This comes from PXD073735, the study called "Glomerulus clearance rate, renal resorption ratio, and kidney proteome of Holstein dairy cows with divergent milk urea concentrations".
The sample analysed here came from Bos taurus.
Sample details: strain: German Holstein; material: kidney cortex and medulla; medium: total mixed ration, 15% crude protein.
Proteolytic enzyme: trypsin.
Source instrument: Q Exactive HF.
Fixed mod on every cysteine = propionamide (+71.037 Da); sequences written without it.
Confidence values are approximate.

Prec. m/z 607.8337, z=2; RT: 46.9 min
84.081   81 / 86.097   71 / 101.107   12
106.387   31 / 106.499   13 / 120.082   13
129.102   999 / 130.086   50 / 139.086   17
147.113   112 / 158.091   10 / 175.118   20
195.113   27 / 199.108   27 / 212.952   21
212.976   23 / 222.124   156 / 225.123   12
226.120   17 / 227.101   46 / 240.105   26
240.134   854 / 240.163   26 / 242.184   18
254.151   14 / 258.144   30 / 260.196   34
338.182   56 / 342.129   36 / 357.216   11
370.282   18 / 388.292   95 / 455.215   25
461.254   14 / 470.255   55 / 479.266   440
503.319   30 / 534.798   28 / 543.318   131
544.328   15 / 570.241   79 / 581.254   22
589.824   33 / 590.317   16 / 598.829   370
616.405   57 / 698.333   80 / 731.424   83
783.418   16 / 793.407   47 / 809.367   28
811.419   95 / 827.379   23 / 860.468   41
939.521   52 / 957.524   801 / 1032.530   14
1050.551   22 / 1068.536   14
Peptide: EKPEDLDKLK
Conf.: 99%
Other candidates: none
PTMs: none
Formula: C53H91N13O19
Calculated monoisotopic mass: 1213.6554 Da
Precursor error: -2.1 ppm
Share of listed intensity explained: 87%
Protein's organism: Bos taurus
Observed mass: 1213.653 Da
Order taken from the database: none
Peak assignments: 84.081 -> imm(K-NH3); 86.097 -> imm(L/I); 101.107 -> imm(K); 129.102 -> y1-H2O; 130.086 -> y1-NH3; 147.113 -> y1; 199.108 -> PE-CO internal; 227.101 -> PE internal; 240.134 -> b2-H2O; 242.184 -> y2-H2O; 258.144 -> b2; 260.196 -> y2; 342.129 -> PED internal; 357.216 -> y6-H2O++; 370.282 -> y3-H2O; 388.292 -> y3; 455.215 -> PEDL internal; 470.255 -> y8-H2O++; 479.266 -> y8++; 503.319 -> y4; 534.798 -> y9-NH3++; 543.318 -> y9++; 570.241 -> PEDLD internal; 581.254 -> b5-H2O; 598.829 -> prec-H2O++; 616.405 -> y5; 698.333 -> PEDLDK internal; 731.424 -> y6; 809.367 -> b7-H2O; 827.379 -> b7; 860.468 -> y7; 939.521 -> y8-H2O; 957.524 -> y8; 1050.551 -> b9-H2O